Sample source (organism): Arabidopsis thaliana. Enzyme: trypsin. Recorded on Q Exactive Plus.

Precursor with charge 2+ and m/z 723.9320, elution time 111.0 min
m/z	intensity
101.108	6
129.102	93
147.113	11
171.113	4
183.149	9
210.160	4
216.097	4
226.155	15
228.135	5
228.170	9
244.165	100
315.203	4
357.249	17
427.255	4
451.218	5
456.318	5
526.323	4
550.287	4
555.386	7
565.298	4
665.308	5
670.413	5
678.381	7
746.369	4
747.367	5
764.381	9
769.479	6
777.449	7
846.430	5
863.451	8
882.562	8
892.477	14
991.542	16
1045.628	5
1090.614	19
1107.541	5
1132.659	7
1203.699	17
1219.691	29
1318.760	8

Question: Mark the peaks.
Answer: 147.113 (y1 +K), 244.165 (y2 +P), 357.249 (y3 +L), 456.318 (y4 +V), 555.386 (y5 +V), 670.413 (y6 +D), 769.479 (y7 +V), 882.562 (y8 +L), 1045.628 (y9 +Y), 1132.659 (y10 +S), 1219.691 (y11 +S), 1318.760 (y12 +V), 228.170 (b2 +KV), 315.203 (b3 +S), 565.298 (b5 +SY), 678.381 (b6 +L), 777.449 (b7 +V), 892.477 (b8 +D), 991.542 (b9 +V), 1090.614 (b10 +V), 1203.699 (b11 +L), 129.102 (y1-H2O), 226.155 (y2-H2O), 210.160 (b2-H2O), 101.108 (a1), 427.255 (internal LVDV), 451.218 (internal SSYL)

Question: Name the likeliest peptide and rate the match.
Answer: KVSSYLVDVVLPK
Conf.: near certain, 99%

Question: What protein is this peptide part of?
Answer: Clustered mitochondria protein (FMT, F4J5S1), residues 792 to 804; the same sequence is also encoded elsewhere (other genes: 5).

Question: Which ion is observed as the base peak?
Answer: The peak at m/z 244.165 is assigned to y2, which represents the last 2 residues (PK), charge 1+.

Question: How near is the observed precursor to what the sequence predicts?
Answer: The calculated m/z equals 723.9320; accordingly, the error equals +0.1 ppm.

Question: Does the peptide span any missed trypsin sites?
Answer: No cut occurred after K1, so the count is 1.